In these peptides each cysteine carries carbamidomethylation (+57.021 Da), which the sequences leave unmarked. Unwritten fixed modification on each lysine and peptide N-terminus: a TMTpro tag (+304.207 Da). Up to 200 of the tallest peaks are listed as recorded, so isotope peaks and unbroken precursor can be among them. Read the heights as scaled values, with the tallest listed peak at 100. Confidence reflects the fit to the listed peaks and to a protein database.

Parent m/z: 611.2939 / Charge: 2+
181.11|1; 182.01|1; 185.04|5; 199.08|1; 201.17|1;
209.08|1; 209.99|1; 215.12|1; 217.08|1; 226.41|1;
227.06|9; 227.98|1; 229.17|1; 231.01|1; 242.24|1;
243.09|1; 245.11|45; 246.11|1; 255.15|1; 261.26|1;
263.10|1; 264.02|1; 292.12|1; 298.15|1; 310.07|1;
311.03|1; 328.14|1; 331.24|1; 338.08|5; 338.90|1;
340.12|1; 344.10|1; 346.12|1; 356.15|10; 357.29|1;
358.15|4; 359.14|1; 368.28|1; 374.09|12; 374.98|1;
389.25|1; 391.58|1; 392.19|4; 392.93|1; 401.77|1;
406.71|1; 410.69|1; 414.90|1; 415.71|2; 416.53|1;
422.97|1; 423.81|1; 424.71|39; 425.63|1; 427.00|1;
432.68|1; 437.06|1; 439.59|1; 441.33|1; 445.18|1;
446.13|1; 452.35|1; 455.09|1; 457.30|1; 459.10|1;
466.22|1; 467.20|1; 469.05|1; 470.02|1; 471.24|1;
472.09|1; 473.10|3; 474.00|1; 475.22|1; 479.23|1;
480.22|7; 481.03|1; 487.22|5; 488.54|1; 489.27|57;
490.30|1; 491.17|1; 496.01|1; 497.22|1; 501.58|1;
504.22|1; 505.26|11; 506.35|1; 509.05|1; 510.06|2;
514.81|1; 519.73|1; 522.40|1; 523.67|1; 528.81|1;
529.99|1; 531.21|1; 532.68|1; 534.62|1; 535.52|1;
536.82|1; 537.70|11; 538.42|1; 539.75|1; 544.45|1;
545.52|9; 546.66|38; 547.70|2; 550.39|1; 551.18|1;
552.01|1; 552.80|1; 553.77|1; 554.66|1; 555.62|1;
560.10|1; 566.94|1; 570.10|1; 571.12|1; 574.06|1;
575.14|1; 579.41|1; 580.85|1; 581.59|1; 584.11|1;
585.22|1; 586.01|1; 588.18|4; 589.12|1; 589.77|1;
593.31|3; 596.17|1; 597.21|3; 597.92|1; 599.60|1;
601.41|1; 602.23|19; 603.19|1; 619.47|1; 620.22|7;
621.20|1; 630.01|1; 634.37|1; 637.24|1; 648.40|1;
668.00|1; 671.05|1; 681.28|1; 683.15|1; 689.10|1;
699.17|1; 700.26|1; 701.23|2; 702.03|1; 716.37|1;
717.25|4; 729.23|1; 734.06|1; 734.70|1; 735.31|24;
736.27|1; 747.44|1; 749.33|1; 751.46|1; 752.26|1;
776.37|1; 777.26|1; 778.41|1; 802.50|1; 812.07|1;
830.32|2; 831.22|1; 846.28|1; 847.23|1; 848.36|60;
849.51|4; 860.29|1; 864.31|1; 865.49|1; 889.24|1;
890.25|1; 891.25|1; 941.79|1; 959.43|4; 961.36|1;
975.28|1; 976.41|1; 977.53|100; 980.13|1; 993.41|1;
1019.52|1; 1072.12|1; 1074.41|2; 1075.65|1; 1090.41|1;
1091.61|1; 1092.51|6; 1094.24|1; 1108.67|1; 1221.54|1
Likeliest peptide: AEEDVEPE
Assignment confidence: secure
Elemental formula: C45[13C]7H81N9[15N]2O22; Monoisotopic mass: 1220.5733 Da; Mass error: -0.1 ppm; Intensity explained: 50%; Bonds covered: 6 of 7; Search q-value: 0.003; From protein: Drebrin-like protein (DBNL, Q9UJU6); Taxon: Homo sapiens; Observed mass: 1220.573 Da; Order taken from the database: A1-E2
Ions assigned: 977.53 (b6); 848.36 (b5); 245.11 (y2); 602.23 (precursor-H2O²⁺); 374.09 (y3); 505.26 (b2); 356.15 (y3-H2O); 227.06 (y2-H2O); 487.22 (b2-H2O); 849.51 (b5 13C); 588.18 (y5); 717.25 (y6); 959.43 (b6-H2O); 473.10 (y4); 1074.41 (b7); 830.32 (b5-H2O); 374.98 (y3 13C); 589.12 (y5 13C); 357.29 (y3-H2O 13C); 474.00 (y4 13C); 506.35 (b2 13C); 831.22 (b5-H2O 13C)

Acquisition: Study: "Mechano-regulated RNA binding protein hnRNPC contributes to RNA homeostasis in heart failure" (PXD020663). The sample was prepared from Homo sapiens. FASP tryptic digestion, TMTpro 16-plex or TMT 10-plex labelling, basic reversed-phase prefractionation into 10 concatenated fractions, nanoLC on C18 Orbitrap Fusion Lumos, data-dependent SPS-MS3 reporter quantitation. Protein cleavage by trypsin. These are CID spectra acquired on Orbitrap Fusion Lumos. Expect fragment mass errors of up to 0.5 m/z.